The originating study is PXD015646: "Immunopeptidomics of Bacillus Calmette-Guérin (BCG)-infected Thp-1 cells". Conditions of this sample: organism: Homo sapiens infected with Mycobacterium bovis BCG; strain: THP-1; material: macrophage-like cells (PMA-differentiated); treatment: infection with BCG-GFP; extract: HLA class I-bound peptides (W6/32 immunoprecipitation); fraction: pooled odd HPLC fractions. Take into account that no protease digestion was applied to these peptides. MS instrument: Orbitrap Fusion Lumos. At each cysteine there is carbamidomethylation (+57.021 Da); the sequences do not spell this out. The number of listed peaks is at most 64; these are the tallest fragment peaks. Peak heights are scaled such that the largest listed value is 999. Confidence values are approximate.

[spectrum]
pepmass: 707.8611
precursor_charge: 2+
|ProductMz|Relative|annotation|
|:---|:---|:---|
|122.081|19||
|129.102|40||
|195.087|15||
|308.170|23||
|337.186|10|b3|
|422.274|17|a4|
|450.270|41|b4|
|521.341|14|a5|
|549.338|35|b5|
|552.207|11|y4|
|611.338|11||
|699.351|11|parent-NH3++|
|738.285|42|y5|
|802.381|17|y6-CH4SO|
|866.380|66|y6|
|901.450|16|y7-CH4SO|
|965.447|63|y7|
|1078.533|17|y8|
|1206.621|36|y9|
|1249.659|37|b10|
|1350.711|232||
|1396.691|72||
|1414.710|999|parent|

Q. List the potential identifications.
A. [Gln->pyro-Glu]-QPKIVKWDRDM[Oxidation]
Estimated confidence: firm
Could also be: none found